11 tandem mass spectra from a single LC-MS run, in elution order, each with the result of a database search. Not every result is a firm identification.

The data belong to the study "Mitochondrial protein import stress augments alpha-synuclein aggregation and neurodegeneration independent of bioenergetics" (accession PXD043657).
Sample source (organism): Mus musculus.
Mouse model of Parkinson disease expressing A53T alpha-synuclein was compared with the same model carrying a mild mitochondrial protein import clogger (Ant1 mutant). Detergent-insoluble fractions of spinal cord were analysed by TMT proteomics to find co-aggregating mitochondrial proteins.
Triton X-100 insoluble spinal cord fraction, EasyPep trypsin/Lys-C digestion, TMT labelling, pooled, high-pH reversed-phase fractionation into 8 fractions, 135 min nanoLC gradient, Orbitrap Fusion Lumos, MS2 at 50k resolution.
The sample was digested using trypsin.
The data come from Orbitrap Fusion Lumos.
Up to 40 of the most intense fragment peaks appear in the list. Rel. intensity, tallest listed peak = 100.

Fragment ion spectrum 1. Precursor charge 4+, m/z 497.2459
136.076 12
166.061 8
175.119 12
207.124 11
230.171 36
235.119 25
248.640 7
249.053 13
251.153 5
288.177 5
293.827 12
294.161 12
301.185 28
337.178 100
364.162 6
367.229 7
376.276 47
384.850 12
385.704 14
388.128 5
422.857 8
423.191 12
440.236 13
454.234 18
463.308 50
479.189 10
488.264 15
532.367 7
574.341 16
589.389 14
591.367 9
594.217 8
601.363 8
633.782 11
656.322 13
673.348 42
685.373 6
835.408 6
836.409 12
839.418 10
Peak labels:
376.276,y1
463.308,y2
591.367,y3
251.153,b2++
673.348,b4
337.178,b4++
385.704,b5++
454.234,b6++
633.782,b9++
422.857,b9+++
574.341,y3-NH3
656.322,b4-NH3
207.124,int(PH-CO)
235.119,int(PH)
364.162,int(PHE)
479.189,int(DPHE)
594.217,int(PHEDD)
230.171,whole tag
423.191,b9+++ 13C
Likeliest peptide: (+229.16)-RN(+0.98)GDPHEDDEQSK(+229.16)
Reliability: 0.98

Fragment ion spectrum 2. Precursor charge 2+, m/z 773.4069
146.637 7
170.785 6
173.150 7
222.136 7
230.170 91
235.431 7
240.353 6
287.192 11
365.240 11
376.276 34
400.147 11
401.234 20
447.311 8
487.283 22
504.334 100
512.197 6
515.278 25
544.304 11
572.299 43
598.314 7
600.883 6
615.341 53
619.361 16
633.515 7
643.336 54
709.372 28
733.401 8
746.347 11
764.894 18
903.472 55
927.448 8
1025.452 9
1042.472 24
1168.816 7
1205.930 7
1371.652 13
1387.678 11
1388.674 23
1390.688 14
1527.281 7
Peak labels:
376.276,y1
447.311,y2
504.334,y3
619.361,y4
733.401,y5
903.472,y7
287.192,b1
401.234,b2
515.278,b3
572.299,b4
643.336,b5
927.448,b8
1042.472,b9
1025.452,b9-NH3
487.283,a3
544.304,a4
615.341,a5
764.894,parent-NH3++
400.147,int(P(+15.99)GND)
230.170,whole tag
Likeliest peptide: (+229.16)-GNNGAP(+15.99)GNDGAK(+229.16)
Reliability: 0.75
Alternatives: another sequence or form (0.25)

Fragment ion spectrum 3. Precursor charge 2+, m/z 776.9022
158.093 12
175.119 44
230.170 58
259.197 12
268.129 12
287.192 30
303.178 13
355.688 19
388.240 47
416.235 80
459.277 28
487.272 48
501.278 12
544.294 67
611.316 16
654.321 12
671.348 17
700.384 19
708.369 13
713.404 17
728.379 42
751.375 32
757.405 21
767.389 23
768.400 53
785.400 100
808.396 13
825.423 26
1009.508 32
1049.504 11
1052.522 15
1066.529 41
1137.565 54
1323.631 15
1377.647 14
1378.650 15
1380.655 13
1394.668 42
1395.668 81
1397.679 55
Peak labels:
175.119,y1
303.178,y3
501.278,y5
671.348,y7
768.400,y8
825.423,y9
1009.508,y11
1066.529,y12
1137.565,y13
287.192,b1
416.235,b2
487.272,b3
544.294,b4
728.379,b6
785.400,b7
1052.522,b10
158.093,y1-NH3
654.321,y7-NH3
751.375,y8-NH3
808.396,y9-NH3
1049.504,y12-NH3
767.389,b7-H2O
259.197,a1
388.240,a2
459.277,a3
700.384,a6
757.405,a7
268.129,int(GPP(+15.99))
230.170,whole tag
Likeliest peptide: (+229.16)-GEAGPSGPP(+15.99)GPTGAR
Reliability: 0.75
Alternatives: another sequence or form (0.25)

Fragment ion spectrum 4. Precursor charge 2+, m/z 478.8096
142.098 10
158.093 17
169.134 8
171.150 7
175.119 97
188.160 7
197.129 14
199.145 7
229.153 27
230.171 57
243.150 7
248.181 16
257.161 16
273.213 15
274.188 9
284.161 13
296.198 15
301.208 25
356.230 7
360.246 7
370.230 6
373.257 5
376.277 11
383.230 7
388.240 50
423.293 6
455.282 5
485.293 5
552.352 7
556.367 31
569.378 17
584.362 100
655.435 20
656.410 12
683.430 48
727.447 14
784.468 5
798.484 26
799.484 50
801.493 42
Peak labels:
175.119,y1
274.188,y2
373.257,y3
569.378,y5
656.410,y6
301.208,b1
388.240,b2
485.293,b3
584.362,b4
683.430,b5
158.093,y1-NH3
257.161,y2-NH3
356.230,y3-NH3
552.352,y5-NH3
370.230,b2-H2O
273.213,a1
360.246,a2
556.367,a4
655.435,a5
169.134,int(PV-CO)
171.150,int(VV-CO)
197.129,int(PV)
199.145,int(VV)
284.161,int(SPV)
296.198,int(PVV)
383.230,int(SPVV)
230.171,whole tag
Likeliest peptide: (+229.16)-ASPVVVR
Reliability: 0.99

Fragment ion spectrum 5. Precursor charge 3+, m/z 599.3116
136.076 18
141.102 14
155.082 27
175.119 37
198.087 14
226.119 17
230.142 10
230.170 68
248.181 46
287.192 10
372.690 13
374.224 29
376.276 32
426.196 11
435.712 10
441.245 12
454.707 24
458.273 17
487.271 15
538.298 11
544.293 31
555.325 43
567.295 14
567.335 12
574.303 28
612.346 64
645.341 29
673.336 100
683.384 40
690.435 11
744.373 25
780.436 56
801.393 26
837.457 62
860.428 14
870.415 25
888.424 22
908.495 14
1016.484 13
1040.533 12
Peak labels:
175.119,y1
458.273,y4
555.325,y5
612.346,y6
683.384,y7
780.436,y8
837.457,y9
908.495,y10
287.192,b1
374.224,b2
487.271,b3
544.293,b4
673.336,b5
744.373,b6
801.393,b7
888.424,b8
1016.484,b10
441.245,y4-NH3
538.298,y5-NH3
870.415,b8-H2O
645.341,a5
860.428,a8
155.082,int(GP)
226.119,int(AGP)
230.170,whole tag
Likeliest peptide: (+229.16)-GSP(+15.99)GEAGSAGPAGPP(+15.99)GLR
Reliability: 0.75
Alternatives: another sequence or form (0.25)

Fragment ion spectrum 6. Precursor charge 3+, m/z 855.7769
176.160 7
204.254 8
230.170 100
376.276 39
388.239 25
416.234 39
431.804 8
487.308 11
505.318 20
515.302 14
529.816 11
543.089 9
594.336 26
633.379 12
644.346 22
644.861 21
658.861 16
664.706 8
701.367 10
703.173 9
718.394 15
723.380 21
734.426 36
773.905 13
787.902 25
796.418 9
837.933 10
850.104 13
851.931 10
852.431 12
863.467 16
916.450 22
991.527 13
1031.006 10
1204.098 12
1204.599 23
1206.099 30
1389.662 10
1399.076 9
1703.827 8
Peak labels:
376.276,y1
505.318,y2
633.379,y3
734.426,y4
863.467,y5
991.527,y6
416.234,b2
515.302,b3
644.346,b4
701.367,b5
529.816,b6++
594.336,b7++
658.861,b8++
723.380,b9++
787.902,b10++
851.931,b11++
916.450,b12++
1031.006,b14++
388.239,a2
487.308,a3
850.104,parent-NH3+++
230.170,whole tag
852.431,b11++ 13C
Likeliest peptide: (+229.16)-GEVEGK(+229.16)EEEEQETQEK(+229.16)
Reliability: 0.99

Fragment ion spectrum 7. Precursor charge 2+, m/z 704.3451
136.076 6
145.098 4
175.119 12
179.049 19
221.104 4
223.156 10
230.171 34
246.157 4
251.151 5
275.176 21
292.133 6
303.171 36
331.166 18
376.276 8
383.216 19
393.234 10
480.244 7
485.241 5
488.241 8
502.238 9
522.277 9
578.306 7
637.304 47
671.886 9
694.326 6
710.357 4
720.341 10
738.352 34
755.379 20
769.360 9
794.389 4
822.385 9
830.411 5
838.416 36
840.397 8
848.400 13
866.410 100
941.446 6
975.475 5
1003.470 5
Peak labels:
179.049,y1
292.133,y2
393.234,b1
522.277,b2
637.304,b3
738.352,b4
866.410,b5
1003.470,b6
502.238,b6++
720.341,b4-H2O
848.400,b5-H2O
710.357,a4
838.416,a5
975.475,a6
223.156,int(HI-CO)
251.151,int(HI)
136.076,imm(Y)
230.171,whole tag
Likeliest peptide: (+229.16)-YEDTQHILC(+57.02)
Reliability: 0.99

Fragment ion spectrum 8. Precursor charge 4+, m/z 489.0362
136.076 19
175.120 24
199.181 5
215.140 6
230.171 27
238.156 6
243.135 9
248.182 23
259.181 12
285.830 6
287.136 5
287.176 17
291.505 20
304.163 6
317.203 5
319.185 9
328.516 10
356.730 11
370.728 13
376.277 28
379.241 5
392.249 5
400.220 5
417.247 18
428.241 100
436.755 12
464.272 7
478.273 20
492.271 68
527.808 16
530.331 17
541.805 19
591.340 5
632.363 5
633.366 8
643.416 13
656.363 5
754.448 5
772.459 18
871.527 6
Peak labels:
175.120,y1
304.163,y2
417.247,y3
287.176,y4++
317.203,b1
287.136,y2-NH3
400.220,y3-NH3
230.171,whole tag
Likeliest peptide: (+229.16)-SAEALGPGALVSPRLER picked at isotope +1
Reliability: 0.80
Alternatives: another sequence or form (0.20)

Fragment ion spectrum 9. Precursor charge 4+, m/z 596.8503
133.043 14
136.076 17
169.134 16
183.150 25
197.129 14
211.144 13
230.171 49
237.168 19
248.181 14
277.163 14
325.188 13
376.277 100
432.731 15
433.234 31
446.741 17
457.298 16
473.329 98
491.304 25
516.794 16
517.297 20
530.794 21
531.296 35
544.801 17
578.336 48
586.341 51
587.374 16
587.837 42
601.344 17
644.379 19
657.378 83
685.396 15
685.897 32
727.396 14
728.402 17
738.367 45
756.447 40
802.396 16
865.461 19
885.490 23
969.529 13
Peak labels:
376.277,y1
473.329,y2
237.168,y2++
587.374,y3
446.741,b6++
325.188,int(PLN)
230.171,whole tag
Likeliest peptide: (+229.16)-VAPEEHPALLTEAPLNPK(+229.16)
Reliability: 0.40
Alternatives: another sequence or form (0.60)

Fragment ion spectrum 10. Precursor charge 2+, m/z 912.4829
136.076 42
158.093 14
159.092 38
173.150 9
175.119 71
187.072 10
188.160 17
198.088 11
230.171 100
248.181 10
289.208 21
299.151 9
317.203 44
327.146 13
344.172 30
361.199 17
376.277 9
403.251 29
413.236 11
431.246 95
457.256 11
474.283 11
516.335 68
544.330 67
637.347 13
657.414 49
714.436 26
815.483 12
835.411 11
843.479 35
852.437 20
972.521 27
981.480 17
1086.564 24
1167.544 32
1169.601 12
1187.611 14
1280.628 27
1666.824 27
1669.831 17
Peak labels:
175.119,y1
361.199,y2
474.283,y3
637.347,y4
852.437,y6
981.480,y7
1167.544,y9
1280.628,y10
317.203,b1
431.246,b2
544.330,b3
657.414,b4
714.436,b5
843.479,b6
972.521,b7
1086.564,b8
1187.611,b9
158.093,y1-NH3
344.172,y2-NH3
457.256,y3-NH3
835.411,y6-NH3
413.236,b2-H2O
1169.601,b9-H2O
289.208,a1
403.251,a2
516.335,a3
815.483,a6
187.072,int(GE)
136.076,imm(Y)
159.092,imm(W)
230.171,whole tag
Likeliest peptide: (+229.16)-SNILGEENTYLWR
Reliability: 0.99

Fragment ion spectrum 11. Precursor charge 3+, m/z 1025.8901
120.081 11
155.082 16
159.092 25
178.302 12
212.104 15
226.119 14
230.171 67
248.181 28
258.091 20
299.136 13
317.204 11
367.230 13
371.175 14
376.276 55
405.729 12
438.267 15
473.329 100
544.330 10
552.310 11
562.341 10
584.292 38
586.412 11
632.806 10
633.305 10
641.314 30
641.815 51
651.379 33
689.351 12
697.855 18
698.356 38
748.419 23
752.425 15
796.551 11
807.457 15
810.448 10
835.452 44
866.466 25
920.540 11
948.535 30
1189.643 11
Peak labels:
376.276,y1
562.341,y3
1189.643,y9
317.204,b1
544.330,b3
748.419,b5
835.452,b6
948.535,b7
807.457,a6
920.540,a7
226.119,int(PGA)
371.175,int(PC(+57.02)L)
120.081,imm(F)
159.092,imm(W)
230.171,whole tag
Likeliest peptide: (+229.16)-SLNFGSLPGAVTAPC(+57.02)LAPTGVSWADK(+229.16) picked at isotope +1
Reliability: 0.90